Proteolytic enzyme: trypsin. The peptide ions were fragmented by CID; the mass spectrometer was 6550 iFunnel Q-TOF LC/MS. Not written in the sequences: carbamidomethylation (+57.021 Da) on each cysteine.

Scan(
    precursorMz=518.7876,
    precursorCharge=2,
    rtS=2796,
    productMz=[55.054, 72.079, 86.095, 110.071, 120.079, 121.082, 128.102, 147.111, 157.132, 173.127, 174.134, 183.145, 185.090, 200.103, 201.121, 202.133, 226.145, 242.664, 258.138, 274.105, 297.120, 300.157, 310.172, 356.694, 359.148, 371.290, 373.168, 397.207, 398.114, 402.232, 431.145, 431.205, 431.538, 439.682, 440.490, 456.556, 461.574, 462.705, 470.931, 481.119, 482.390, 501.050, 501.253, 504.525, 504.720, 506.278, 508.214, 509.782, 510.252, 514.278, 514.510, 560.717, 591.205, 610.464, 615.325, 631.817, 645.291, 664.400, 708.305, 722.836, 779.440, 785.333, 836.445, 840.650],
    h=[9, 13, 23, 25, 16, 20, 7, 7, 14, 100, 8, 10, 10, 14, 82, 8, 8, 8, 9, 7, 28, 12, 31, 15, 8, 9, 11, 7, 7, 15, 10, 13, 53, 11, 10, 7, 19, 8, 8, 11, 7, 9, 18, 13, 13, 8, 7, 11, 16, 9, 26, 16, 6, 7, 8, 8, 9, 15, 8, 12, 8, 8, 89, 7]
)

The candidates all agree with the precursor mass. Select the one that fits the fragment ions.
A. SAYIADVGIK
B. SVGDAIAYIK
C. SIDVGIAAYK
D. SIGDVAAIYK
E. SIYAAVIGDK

SIGDVAAIYK, choice D. Matching the b and y ions to the spectrum gives 1 for A, 1 for B, 4 for C, 6 for D and 3 for E.

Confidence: 98%
Peak labels:
| m/z | ion |
|---|---|
| 72.079 | imm. V |
| 86.095 | imm. L/I |
| 147.111 | y1 |
| 173.127 | a2 |
| 201.121 | b2 |
| 258.138 | b3 |
| 310.172 | y2 |
| 373.168 | b4 |
| 509.782 | precursor-18(2+) |
| 664.400 | y6 |
| 836.445 | y8 |